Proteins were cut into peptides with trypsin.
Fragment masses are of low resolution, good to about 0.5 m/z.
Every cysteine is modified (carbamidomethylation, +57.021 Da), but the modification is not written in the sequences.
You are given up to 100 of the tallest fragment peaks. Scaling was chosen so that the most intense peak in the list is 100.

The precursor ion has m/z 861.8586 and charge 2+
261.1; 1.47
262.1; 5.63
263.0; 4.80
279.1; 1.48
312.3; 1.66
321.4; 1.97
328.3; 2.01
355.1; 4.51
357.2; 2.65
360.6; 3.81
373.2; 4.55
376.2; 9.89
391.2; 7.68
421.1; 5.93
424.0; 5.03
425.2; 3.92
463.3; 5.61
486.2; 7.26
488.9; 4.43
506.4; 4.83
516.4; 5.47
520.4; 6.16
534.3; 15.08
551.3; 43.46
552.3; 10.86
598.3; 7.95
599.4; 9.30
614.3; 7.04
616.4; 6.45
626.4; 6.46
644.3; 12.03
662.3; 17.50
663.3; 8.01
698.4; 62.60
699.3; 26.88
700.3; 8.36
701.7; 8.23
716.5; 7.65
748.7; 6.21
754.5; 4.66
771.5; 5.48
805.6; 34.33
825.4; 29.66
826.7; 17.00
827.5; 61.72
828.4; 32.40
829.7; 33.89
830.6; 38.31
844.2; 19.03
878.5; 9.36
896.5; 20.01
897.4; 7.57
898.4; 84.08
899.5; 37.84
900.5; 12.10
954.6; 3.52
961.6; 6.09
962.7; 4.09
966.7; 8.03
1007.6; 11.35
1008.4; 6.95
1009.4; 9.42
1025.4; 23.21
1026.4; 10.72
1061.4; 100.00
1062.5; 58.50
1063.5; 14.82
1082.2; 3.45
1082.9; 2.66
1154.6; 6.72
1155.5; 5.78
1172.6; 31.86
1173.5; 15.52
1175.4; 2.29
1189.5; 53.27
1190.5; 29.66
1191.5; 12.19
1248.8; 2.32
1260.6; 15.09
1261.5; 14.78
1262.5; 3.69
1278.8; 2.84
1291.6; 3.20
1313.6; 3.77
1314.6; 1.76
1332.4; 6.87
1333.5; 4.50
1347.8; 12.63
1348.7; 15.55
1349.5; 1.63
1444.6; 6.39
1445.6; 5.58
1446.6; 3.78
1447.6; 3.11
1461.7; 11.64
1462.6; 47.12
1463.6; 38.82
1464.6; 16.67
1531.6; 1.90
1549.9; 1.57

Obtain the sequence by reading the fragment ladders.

The precursor at m/z 861.8586 with charge 2+ has a neutral mass of 1721.703 Da.

y series, reading in from the C-terminus, initial value water plus a proton (19.018):
y2 262.1: +243.1 = tentatively D + K/Q, or E + N, or G + W, or R + S, order unknown
y3 391.2: +129.1 = E
y4 551.3: +160.1 = C(+57.02)
y5 698.4: +147.1 = F
y6 827.5: +129.1 = E
y7 898.4: +70.9 = A
y8 1061.4: +163.0 = Y
y9 1189.5: +128.1 = K/Q
y10 1260.6: +71.1 = A
y11 1347.8: +87.2 = S
y12 1462.6: +114.8 = D
The last y ion falls 260.1 short of MH+, which corresponds to tentatively E + M, or F + L/I, or L/I + M(+15.99), or P + Y, order unknown

Series: b; read from: N-terminus; start: a proton (1.007):
b2 261.1: +260.1 = tentatively E + M, or F + L/I, or L/I + M(+15.99), or P + Y, order unknown
b3 376.2: +115.1 = D
b4 463.3: +87.1 = S
b5 534.3: +71.0 = A
b6 662.3: +128.0 = K/Q
b7 825.4: +163.1 = Y
b8 896.5: +71.1 = A
b9 1025.4: +128.9 = E
b10 1172.6: +147.2 = F
b12 1461.7: +289.1 = tentatively C(+57.02) + E, order unknown
MH+ - H2O - last b ion: 243.0 = tentatively D + K/Q, or E + N, or G + W, or R + S, order unknown

So far the sequence reads (260.1 Da)DSA(K/Q)YAEFCE(243.1 Da), with masses in place of the unread parts.

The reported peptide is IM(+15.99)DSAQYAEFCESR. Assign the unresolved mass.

- IM(+15.99): calculated 260.119, observed 260.1
- SR: calculated 243.133, observed 243.1
Calculated mass 1721.703 Da; observed 1721.703 Da.

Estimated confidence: very high, 99%
Interpreted peaks:
| m/z | ion |
|---|---|
| 262.1 | y2 |
| 391.2 | y3 |
| 551.3 | y4 |
| 698.4 | y5 |
| 827.5 | y6 |
| 898.4 | y7 |
| 1061.4 | y8 |
| 1189.5 | y9 |
| 1260.6 | y10 |
| 1347.8 | y11 |
| 1462.6 | y12 |
| 805.6 | y13++ |
| 261.1 | b2 |
| 376.2 | b3 |
| 463.3 | b4 |
| 534.3 | b5 |
| 662.3 | b6 |
| 825.4 | b7 |
| 896.5 | b8 |
| 1025.4 | b9 |
| 1172.6 | b10 |
| 1461.7 | b12 |
| 373.2 | y3-H2O |
| 516.4 | b5-H2O |
| 644.3 | b6-H2O |
| 878.5 | b8-H2O |
| 1154.6 | b10-H2O |
| 1531.6 | b13-NH3 |
| 506.4 | a5 |
| 552.3 | y4 isotope |
| 663.3 | b6 isotope |
| 699.3 | y5 isotope |
| 828.4 | y6 isotope |
| 897.4 | b8 isotope |
| 899.5 | y7 isotope |
| 1026.4 | b9 isotope |
| 1062.5 | y8 isotope |
| 1173.5 | b10 isotope |
| 1190.5 | y9 isotope |
| 1261.5 | y10 isotope |
| 1463.6 | y12 isotope |